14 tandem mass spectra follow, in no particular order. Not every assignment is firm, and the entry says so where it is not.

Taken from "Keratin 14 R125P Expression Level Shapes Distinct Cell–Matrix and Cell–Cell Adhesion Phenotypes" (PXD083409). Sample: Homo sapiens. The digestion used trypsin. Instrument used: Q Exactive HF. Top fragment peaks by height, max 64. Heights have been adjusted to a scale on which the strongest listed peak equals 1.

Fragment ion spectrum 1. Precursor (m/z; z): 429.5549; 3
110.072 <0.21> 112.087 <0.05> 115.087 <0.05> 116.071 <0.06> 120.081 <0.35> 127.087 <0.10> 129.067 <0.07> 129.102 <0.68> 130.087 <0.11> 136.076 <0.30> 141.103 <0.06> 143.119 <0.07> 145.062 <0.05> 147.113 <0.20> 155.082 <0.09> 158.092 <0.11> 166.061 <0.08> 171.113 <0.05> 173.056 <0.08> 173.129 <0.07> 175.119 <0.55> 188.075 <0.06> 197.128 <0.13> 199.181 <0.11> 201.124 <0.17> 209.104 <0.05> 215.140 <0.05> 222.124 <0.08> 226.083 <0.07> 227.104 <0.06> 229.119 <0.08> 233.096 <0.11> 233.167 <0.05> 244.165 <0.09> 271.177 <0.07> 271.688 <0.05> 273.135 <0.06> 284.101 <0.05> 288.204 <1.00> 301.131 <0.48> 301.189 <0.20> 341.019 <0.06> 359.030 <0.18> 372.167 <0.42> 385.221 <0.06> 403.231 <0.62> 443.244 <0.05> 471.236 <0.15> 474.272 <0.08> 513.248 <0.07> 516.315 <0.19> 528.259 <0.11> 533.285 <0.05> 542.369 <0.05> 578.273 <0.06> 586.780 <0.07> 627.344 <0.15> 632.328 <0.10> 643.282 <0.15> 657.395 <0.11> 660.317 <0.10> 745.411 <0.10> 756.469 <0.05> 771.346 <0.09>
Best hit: YHAVGDQLDLR (0.99)
Theoretical neutral mass: 1285.6415 Da
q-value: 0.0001
Source protein: Envoplakin (EVPL, Q92817)
Neutral mass: 1285.643 Da
Interpreted peaks: y2 288.204, y3 403.231, y1 175.119, b2 301.131, b3 372.167, imm Y 136.076, imm H 110.072, y4 516.315, int. LD-CO 201.124, b6 643.282, y5-NH3 627.344, b4 471.236, y1-NH3 158.092, b5 528.259, b7 771.346, int. LD 229.119, int. GD 173.056, y2-NH3 271.177, int. AV-CO 143.119, y3-H2O 385.221, a2 273.135, imm R-NH3 112.087, int. HA 209.104, a4 443.244, int. AV 171.113, int. GD-CO 145.062

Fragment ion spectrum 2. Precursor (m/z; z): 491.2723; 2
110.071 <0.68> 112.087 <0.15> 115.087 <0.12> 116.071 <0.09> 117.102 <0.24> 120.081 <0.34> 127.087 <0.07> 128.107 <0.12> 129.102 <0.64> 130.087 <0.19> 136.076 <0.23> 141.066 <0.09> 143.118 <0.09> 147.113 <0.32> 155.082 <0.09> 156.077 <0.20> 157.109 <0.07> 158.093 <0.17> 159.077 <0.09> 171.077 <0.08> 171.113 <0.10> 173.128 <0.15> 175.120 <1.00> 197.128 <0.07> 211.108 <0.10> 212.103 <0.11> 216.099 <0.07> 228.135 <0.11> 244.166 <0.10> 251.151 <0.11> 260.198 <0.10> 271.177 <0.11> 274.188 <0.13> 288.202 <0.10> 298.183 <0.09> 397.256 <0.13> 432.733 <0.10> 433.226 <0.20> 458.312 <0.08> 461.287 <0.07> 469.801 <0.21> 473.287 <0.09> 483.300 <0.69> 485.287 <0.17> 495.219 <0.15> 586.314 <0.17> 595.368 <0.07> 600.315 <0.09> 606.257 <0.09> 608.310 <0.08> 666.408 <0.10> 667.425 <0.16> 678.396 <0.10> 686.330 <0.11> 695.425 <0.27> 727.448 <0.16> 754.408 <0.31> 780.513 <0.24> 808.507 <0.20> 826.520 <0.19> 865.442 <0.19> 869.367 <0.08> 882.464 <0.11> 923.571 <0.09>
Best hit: VQDELHLK (0.99)
Theoretical neutral mass: 980.5291 Da
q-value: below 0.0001
Source protein: Isoform 3 of Dystonin (DST, Q03001-3)
Neutral mass: 980.530 Da
Interpreted peaks: imm H 110.071, y1-H2O 129.102, y1 147.113, y6 754.408, y7-NH3++ 433.226, y1-NH3 130.087, y7-NH3 865.442, int. DELH 495.219, y3 397.256, b2 228.135, y7 882.464, b2-NH3 211.108, y7-H2O++ 432.733, y2 260.198

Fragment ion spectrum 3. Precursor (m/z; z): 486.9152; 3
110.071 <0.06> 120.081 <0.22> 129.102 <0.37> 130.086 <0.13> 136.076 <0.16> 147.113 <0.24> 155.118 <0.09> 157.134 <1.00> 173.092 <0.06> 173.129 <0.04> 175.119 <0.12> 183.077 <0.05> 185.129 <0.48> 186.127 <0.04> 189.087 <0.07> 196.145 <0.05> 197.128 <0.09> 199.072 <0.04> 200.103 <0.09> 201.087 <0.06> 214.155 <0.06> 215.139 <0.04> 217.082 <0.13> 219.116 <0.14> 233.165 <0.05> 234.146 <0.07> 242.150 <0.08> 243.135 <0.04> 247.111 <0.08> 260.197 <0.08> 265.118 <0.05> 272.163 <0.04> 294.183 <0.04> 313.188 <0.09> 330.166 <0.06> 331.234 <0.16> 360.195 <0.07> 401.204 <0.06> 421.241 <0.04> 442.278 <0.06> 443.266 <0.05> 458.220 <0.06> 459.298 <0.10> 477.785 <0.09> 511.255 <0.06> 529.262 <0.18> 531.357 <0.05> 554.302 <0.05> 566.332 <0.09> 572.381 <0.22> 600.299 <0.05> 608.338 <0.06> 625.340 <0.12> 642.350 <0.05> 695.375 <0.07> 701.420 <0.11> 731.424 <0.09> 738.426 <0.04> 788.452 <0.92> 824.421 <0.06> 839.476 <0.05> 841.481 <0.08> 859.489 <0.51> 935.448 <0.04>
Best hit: M(+15.99)VLFQEESGKFK (0.90)
Theoretical neutral mass: 1457.7225 Da
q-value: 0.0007
Source protein: Isoform 3 of Dystonin (DST, Q03001-3)
Neutral mass: 1457.724 Da
Interpreted peaks: y1-H2O 129.102, y1 147.113, imm F 120.081, a2 219.116, y1-NH3 130.086, y5 566.332, b2 247.111, y6 695.375, b3 360.195, y7 824.421, b4-CH4SO 443.266, y2 294.183, y8-NH3 935.448

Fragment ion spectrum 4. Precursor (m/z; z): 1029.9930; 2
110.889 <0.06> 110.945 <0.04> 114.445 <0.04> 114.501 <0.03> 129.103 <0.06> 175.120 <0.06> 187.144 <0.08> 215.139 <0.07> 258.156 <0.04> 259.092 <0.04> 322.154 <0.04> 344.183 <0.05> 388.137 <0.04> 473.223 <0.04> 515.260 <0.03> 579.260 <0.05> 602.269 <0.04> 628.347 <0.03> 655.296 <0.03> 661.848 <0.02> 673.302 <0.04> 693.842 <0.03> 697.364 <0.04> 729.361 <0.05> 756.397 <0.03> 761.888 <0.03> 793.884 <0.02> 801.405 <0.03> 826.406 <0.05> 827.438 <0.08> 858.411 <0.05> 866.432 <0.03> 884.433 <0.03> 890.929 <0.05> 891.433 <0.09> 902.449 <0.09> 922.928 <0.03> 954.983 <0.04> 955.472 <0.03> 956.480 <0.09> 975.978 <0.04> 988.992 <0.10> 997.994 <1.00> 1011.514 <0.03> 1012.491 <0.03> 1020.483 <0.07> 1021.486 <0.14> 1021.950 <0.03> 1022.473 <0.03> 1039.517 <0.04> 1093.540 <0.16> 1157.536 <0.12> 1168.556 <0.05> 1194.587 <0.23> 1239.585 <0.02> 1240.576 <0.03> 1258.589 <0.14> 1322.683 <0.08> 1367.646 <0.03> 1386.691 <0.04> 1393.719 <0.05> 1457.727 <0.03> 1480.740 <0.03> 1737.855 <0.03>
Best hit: TLEEEAKTHEAQIQEM(+15.99)R (0.99)
Theoretical neutral mass: 2057.9688 Da
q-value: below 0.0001
Source protein: Myosin-9 (MYH9, P35579)
Neutral mass: 2057.971 Da
Interpreted peaks: precursor-CH4SO++ 997.994, y10-CH4SO 1194.587, y9-CH4SO 1093.540, precursor-NH3++ 1021.486, y10 1258.589, y9 1157.536, b8 902.449, y7 891.433, y8-CH4SO 956.480, a2 187.144, y7-CH4SO 827.438, y11-CH4SO 1322.683, b2 215.139, y8 1020.483, y1 175.120, b10 1168.556, y14++ 858.411, y12-CH4SO 1393.719, y12++ 729.361, b3 344.183, y14-CH4SO++ 826.406, y15-CH4SO++ 890.929, y4 579.260, y12-CH4SO++ 697.364, b5 602.269, b6 673.302, y2-CH4SO 258.156, y11 1386.691, y2 322.154, b4 473.223, b9 1039.517, int. EEE 388.137, b12 1367.646, a9 1011.514, y15++ 922.928, b13 1480.740, y4-CH4SO 515.260, y6-CH4SO 756.397, y12 1457.727, b6-H2O 655.296, b15 1737.855, y10-H2O 1240.576, y13-CH4SO++ 761.888, b7 801.405, y11++ 693.842, y5-CH4SO 628.347, b9-NH3 1022.473, b8-H2O 884.433, y11-CH4SO++ 661.848, b11 1239.585, y13++ 793.884

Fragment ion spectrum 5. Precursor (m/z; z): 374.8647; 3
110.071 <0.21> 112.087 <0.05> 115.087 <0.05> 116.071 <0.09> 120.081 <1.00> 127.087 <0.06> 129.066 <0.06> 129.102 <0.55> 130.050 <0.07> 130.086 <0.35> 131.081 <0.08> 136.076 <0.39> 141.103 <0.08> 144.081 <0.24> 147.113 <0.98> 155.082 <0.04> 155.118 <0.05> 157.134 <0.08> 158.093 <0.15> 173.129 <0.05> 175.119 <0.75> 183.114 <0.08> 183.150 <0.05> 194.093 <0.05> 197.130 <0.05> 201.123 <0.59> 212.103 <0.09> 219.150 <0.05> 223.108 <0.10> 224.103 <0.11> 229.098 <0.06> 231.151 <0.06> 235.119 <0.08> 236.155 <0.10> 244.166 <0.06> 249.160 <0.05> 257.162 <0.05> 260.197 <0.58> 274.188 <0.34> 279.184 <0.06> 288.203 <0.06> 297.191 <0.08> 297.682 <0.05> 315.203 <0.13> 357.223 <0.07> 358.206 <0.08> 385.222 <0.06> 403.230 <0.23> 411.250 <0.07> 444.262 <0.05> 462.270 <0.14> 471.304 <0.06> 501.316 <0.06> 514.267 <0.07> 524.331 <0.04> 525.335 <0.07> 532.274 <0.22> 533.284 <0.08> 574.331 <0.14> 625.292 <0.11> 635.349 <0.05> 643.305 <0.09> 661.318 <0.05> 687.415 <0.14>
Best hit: KSVFEEEVR (0.99)
Theoretical neutral mass: 1121.5717 Da
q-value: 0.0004
Source protein: Lamin-B2 (LMNB2, Q03252)
Neutral mass: 1121.572 Da
Interpreted peaks: imm F 120.081, y1 175.119, y2 274.188, y3 403.230, y4 532.274, y1-NH3 158.093, b4 462.270, b3 315.203, y5-H2O 643.305, b3-H2O 297.191, y4-H2O 514.267, y3-H2O 385.222, imm R-NH3 112.087, y5 661.318, y2-NH3 257.162, b4-H2O 444.262

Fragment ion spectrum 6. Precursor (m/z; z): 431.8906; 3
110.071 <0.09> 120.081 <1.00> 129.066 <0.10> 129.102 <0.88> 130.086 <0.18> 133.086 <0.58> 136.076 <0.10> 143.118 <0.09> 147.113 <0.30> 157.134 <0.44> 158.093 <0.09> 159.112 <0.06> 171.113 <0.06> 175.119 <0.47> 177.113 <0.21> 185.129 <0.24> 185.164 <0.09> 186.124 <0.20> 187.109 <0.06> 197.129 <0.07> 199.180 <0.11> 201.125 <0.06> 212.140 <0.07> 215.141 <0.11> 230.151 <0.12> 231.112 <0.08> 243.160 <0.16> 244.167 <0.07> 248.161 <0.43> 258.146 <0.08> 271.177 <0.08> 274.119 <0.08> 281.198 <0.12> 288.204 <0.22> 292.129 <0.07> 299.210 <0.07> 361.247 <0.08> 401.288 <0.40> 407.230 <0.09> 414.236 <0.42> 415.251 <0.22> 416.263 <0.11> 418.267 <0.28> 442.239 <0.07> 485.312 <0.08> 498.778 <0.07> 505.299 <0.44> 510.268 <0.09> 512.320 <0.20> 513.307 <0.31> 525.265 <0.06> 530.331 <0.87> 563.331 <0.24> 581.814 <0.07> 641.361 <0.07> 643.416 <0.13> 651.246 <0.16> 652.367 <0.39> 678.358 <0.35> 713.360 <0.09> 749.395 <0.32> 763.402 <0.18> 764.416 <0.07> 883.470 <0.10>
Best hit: MKDM(+15.99)ELELLR (0.95); or M(+15.99)KDMELELLR (0.05)
Theoretical neutral mass: 1292.6468 Da
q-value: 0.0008
Source protein: Laminin subunit beta-3 (LAMB3, Q13751)
Neutral mass: 1292.650 Da
Interpreted peaks, taking the likeliest candidate: y4 530.331, y1 175.119, y3 401.288, y4-NH3 513.307, y2 288.204, y4-H2O 512.320, b5 651.246, y5 643.416, y1-NH3 158.093, y2-NH3 271.177, y9++ 581.814

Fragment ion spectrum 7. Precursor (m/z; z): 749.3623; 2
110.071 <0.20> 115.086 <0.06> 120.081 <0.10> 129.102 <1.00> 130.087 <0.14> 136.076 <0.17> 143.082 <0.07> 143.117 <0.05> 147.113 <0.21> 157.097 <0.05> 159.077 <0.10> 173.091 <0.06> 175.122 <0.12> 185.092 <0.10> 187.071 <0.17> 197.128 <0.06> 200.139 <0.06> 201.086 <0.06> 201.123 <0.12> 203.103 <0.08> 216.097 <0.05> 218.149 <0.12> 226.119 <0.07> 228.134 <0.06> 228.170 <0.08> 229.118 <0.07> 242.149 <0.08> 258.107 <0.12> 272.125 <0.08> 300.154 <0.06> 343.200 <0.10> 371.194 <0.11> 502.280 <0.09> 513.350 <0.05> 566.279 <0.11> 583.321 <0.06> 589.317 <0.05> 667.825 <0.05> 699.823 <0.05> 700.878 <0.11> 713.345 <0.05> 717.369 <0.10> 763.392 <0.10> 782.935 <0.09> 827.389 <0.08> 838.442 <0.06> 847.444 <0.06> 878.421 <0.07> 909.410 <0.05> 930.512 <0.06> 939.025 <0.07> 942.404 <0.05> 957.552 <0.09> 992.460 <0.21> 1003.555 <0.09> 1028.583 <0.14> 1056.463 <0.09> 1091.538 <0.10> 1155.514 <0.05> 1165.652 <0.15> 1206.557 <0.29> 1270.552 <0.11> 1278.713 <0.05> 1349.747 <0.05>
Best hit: VKDVNDNFPM(+15.99)FR (0.90)
Theoretical neutral mass: 1496.7082 Da
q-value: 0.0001
Source protein: Desmoglein-3 (DSG3, P32926)
Neutral mass: 1496.710 Da
Interpreted peaks: y10-CH4SO 1206.557, y8-CH4SO 992.460, y1 175.122, y4 566.279, y10 1270.552, b3 343.200, imm F 120.081, y6-CH4SO 763.392, y8 1056.463, y4-CH4SO 502.280, b2 228.170, y6 827.389, y7-CH4SO 878.421, y11++ 699.823, y11-CH4SO++ 667.825, y9 1155.514, y7 942.404, y5 713.345

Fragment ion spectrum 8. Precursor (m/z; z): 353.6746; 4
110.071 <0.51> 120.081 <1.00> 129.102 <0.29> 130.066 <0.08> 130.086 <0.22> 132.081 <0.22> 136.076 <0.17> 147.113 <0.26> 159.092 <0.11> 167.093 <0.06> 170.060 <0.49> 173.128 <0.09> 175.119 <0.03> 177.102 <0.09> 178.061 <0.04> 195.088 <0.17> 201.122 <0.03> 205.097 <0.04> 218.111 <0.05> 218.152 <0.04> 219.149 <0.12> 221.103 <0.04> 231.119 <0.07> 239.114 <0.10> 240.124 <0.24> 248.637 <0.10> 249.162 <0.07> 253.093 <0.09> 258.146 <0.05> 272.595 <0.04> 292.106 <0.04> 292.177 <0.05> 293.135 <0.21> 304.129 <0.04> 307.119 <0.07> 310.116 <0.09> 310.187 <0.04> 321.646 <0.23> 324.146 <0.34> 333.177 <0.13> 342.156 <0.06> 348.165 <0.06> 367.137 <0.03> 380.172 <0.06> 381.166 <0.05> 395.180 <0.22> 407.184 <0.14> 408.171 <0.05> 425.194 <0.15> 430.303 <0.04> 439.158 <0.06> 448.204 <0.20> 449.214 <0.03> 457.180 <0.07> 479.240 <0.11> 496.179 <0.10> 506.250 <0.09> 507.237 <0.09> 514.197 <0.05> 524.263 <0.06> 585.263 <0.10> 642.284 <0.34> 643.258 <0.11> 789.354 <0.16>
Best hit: WHTVVFGHDGEK (0.99)
Theoretical neutral mass: 1410.6680 Da
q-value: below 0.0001
Source protein: Laminin subunit alpha-3 (LAMA3, Q16787)
Neutral mass: 1410.669 Da
Interpreted peaks: imm F 120.081, imm H 110.071, b2 324.146, y6 642.284, y1-H2O 129.102, y1 147.113, y6++ 321.646, y7++ 395.180, y1-NH3 130.086, y5++ 293.135, y4 448.204, int. GH 195.088, y7 789.354, b3 425.194, b3-H2O 407.184, y3 333.177, imm W 159.092, y5 585.263, int. HT 239.114, int. HD 253.093, int. GHD 310.116, int. TV-CO 173.128, b4-H2O 506.250, int. FG-CO 177.102, y2-NH3++ 130.066, int. FGHD 457.180, y3++ 167.093, int. HDGE 439.158, int. FGH 342.156, b4 524.263, y2-H2O 258.146, int. FG 205.097, int. HT-H2O 221.103, int. TV 201.122, int. GHDG 367.137

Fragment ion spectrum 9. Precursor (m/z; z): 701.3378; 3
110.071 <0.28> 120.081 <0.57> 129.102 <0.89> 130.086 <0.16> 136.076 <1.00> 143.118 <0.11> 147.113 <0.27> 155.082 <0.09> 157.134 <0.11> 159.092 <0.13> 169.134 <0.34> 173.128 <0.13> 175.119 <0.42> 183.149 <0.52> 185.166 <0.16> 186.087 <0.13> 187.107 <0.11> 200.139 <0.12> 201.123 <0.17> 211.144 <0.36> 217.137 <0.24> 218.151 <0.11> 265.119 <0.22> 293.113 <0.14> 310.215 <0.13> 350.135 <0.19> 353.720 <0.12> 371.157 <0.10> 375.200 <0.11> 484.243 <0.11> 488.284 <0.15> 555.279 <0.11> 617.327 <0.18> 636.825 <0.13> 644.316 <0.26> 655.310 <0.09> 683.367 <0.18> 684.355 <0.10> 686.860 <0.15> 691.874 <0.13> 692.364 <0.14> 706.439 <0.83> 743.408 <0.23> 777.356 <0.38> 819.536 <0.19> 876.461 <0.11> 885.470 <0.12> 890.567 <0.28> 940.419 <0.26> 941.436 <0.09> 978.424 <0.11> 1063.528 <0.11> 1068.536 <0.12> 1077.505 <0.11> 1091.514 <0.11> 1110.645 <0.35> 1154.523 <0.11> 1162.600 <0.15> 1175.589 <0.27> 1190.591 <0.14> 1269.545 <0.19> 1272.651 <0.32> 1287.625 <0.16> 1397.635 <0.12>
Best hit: LMM(+15.99)SLLKDDVYC(+57.02)ELAER (0.70); or LM(+15.99)MSLLKDDVYC(+57.02)ELAER (0.30)
Source protein: Coiled-coil domain-containing protein 80 (CCDC80, Q76M96)
Neutral mass: 2100.992 Da
Interpreted peaks, taking the likeliest candidate: imm Y 136.076, y1 175.119, y6 777.356, y7 940.419, a2 217.137, y10 1269.545, y5 617.327, y4 488.284, b10 1162.600, y11 1397.635, y9 1154.523, b9 1063.528, y3 375.200

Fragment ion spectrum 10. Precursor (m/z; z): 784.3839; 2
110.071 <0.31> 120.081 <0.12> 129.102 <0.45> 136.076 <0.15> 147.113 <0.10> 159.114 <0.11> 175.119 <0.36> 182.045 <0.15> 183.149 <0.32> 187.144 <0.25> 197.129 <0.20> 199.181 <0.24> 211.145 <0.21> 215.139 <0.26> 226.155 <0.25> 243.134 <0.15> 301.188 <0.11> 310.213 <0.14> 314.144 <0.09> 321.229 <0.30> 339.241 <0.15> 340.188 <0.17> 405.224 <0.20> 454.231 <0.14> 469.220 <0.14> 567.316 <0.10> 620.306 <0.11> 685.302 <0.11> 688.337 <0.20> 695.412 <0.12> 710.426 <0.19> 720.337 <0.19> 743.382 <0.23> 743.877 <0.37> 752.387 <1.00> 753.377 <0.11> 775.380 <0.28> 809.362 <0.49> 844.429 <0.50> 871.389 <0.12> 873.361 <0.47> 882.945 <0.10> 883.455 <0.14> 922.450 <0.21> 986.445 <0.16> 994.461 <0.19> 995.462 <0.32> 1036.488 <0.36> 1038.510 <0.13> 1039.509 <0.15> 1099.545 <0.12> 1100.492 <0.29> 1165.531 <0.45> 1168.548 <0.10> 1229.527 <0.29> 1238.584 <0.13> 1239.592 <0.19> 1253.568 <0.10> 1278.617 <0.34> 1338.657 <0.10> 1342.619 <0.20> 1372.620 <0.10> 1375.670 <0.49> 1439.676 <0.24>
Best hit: KPLENLGMTDM(+15.99)FR (0.99)
Theoretical neutral mass: 1566.7534 Da
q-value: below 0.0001
Source protein: Plasminogen activator inhibitor 1 (SERPINE1, P05121)
Neutral mass: 1566.753 Da
Interpreted peaks: precursor-CH4SO++ 752.387, y12-CH4SO 1375.670, y7-CH4SO 809.362, y7 873.361, y10-CH4SO 1165.531, y9-CH4SO 1036.488, y1 175.119, y11-CH4SO 1278.617, b3-H2O 321.229, y9 1100.492, y10 1229.527, precursor-H2O++ 775.380, b2 226.155, y12 1439.676, y8-CH4SO 922.450, y3-CH4SO 405.224, y11 1342.619, y12-CH4SO++ 688.337, y12++ 720.337, int. PLE 340.188, y8 986.445, b3 339.241, y3 469.220, int. PLEN 454.231, b6 695.412, b10 1099.545, imm F 120.081, y5 685.302, int. PLENL 567.316

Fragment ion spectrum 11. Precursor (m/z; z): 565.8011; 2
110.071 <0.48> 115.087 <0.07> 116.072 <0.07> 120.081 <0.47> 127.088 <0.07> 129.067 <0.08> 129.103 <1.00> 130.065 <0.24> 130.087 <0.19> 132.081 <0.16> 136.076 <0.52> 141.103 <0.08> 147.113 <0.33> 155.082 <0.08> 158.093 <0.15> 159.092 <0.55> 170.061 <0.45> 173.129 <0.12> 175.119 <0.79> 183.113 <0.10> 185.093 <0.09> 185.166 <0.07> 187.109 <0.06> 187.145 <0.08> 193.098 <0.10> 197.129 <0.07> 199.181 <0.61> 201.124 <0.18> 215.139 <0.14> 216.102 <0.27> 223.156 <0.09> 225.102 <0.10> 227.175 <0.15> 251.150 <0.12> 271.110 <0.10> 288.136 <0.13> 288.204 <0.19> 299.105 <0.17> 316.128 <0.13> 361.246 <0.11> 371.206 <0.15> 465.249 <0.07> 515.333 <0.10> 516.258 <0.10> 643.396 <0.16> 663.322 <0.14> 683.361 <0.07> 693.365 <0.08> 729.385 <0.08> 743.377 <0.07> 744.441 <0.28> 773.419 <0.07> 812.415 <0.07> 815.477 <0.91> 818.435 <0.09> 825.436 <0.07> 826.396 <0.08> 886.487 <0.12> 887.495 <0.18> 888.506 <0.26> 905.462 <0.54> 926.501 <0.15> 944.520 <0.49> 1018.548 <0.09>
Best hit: WEATQQVLR (0.99)
Theoretical neutral mass: 1129.5880 Da
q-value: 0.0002
Source protein: Kallikrein-14 (KLK14, Q9P0G3)
Neutral mass: 1129.588 Da
Interpreted peaks: y7 815.477, y1 175.119, imm W 159.092, y8 944.520, y6 744.441, y2 288.204, y5 643.396, y8-H2O 926.501, y1-NH3 158.093, b2 316.128, a2 288.136, y4 515.333

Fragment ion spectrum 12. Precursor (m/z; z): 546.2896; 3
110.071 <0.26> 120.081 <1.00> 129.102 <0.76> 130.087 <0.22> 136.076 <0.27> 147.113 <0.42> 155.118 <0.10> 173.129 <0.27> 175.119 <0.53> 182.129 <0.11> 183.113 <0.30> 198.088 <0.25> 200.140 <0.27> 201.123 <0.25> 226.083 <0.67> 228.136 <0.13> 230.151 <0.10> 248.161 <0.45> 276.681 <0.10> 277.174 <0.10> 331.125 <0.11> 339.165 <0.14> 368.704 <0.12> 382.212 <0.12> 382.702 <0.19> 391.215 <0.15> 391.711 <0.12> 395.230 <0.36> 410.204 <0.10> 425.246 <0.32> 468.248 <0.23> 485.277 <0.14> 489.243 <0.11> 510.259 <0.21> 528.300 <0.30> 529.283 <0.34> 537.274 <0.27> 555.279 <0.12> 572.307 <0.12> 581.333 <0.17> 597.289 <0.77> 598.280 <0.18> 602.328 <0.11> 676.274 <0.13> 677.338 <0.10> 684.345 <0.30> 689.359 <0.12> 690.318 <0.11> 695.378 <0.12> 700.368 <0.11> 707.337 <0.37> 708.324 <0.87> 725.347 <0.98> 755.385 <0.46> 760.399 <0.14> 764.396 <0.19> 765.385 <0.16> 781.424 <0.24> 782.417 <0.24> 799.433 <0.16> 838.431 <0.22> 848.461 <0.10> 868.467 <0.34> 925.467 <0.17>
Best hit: QVKEINSLQSDFTK (0.99)
Theoretical neutral mass: 1635.8468 Da
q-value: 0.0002
Source protein: Laminin subunit alpha-3 (LAMA3, Q16787)
Neutral mass: 1635.847 Da
Interpreted peaks: imm F 120.081, y6 725.347, y6-NH3 708.324, y5 597.289, y1-H2O 129.102, y2 248.161, y1 147.113, y6-H2O 707.337, y3 395.230, int. SL-H2O 183.113, a2 200.140, int. SL-CO 173.129, int. SL 201.123, b7-NH3 782.417, b7-H2O 781.424, b4-NH3 468.248, y7 838.431, y1-NH3 130.087, y4 510.259, y8 925.467, b5-NH3 581.333, b7 799.433, b7-H2O++ 391.215, b4 485.277, b2 228.136, b6-NH3 695.378, b7-NH3++ 391.711, int. QSD 331.125, y2-H2O 230.151

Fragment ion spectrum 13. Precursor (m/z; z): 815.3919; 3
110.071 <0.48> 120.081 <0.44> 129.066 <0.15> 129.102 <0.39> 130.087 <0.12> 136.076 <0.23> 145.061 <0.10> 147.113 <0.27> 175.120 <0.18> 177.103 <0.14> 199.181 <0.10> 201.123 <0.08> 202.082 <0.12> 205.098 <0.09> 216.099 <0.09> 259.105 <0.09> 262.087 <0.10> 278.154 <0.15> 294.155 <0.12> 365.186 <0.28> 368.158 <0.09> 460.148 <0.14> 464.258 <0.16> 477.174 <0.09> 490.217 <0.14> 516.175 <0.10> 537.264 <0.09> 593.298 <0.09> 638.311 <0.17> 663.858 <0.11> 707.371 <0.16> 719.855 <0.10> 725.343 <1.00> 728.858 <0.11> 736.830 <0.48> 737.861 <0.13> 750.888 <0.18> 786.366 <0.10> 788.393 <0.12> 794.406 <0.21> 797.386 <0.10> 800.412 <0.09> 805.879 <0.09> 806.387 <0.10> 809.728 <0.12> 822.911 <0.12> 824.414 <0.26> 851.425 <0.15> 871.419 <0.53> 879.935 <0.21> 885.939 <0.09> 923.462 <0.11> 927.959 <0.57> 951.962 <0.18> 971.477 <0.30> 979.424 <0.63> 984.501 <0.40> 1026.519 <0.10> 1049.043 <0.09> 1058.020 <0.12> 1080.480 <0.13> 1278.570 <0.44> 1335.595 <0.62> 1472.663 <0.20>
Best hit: AGSNM(+15.99)LLIGVHGPTTPC(+57.02)EEVSMK (0.99)
Theoretical neutral mass: 2443.1546 Da
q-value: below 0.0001
Source protein: Filamin-B (FLNB, O75369)
Neutral mass: 2443.154 Da
Interpreted peaks: y8 979.424, y12 1335.595, y17++ 927.959, y16++ 871.419, y13++ 736.830, imm H 110.071, y11 1278.570, y18++ 984.501, y1-H2O 129.102, y3 365.186, y1 147.113, y13 1472.663, y4 464.258, b2 129.066, y2 278.154, y8++ 490.217, b5-NH3 460.148, y9 1080.480, int. SN 202.082, y1-NH3 130.087, y19++ 1058.020, int. GVH 294.155, int. PC(+57.02)EE 516.175, int. GS 145.061, int. NM(+15.99) 262.087, y14++ 786.366, y5 593.298, b5 477.174, b3 216.099, int. GSN 259.105

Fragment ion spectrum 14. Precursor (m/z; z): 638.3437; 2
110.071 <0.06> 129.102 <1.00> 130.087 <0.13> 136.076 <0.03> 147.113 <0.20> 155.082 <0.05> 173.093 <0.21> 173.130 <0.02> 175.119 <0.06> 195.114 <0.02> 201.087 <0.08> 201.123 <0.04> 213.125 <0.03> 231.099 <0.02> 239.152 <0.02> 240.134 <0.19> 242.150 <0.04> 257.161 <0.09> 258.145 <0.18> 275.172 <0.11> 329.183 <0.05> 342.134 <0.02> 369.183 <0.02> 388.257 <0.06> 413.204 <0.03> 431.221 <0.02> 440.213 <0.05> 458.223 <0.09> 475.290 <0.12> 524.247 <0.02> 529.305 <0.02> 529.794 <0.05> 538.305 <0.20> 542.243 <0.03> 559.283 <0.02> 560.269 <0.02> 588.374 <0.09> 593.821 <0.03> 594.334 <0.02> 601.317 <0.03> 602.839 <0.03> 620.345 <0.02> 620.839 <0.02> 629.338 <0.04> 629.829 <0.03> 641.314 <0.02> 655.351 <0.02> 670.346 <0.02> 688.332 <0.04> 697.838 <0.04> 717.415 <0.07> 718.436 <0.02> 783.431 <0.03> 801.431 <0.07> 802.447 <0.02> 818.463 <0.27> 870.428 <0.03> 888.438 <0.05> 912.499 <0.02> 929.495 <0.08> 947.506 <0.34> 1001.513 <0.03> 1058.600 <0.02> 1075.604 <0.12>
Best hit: AEKETELSLQK (0.99)
Theoretical neutral mass: 1274.6718 Da
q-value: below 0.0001
Source protein: Tripartite motif-containing protein 29 (TRIM29, Q14134)
Neutral mass: 1274.673 Da
Interpreted peaks: y1-H2O 129.102, y8 947.506, y7 818.463, a2 173.093, y1 147.113, y9++ 538.305, y2-NH3 258.145, y1-NH3 130.087, y9 1075.604, y4 475.290, y2 275.172, y2-H2O 257.161, b4 458.223, y5 588.374, y8-H2O 929.495, b2 201.087, y7-NH3 801.431, y6 717.415, y3 388.257, y9-NH3++ 529.794, b4-H2O 440.213, b3 329.183, b8 888.438, precursor-H2O++ 629.338, int. LQ 242.150, int. LS 201.123, y10-H2O++ 593.821, precursor-NH3++ 629.829, b8-H2O 870.428, b5-NH3 542.243, b9 1001.513, int. ET 231.099, int. LS-CO 173.130, y9-H2O++ 529.305